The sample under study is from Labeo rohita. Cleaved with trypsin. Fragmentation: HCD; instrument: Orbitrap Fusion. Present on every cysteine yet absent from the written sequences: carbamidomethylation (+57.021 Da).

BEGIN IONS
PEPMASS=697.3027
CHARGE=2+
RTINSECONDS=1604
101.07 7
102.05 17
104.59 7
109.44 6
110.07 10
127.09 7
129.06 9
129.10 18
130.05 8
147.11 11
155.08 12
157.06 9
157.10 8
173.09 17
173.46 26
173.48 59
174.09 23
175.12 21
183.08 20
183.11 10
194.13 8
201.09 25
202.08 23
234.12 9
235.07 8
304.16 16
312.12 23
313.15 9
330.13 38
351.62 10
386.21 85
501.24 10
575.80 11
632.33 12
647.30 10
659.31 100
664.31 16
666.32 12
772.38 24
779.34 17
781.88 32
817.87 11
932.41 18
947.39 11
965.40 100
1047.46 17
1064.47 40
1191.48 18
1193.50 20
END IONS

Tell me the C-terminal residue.
K, that is, lysine.

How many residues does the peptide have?
It has 13 residues.

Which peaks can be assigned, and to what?
a1 (102.05), y1-H2O (129.10), y1 (147.11), a2 (173.09), b2-H2O (183.08), b2 (201.09), b3-H2O (312.12), b3 (330.13), y6 (664.31), y7 (779.34), y9-H2O (947.39), y9 (965.40), y10-NH3 (1047.46), y10 (1064.47), y11 (1193.50)

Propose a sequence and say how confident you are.
EAEVGEDATSEEK
Match confidence: 99%

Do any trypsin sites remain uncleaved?
None were missed.

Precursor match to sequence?
Calc. m/z 697.3019, error +1.1 ppm.

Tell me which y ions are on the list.
y1, y6, y7, y9, y10 and y11.

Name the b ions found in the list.
b2 and b3.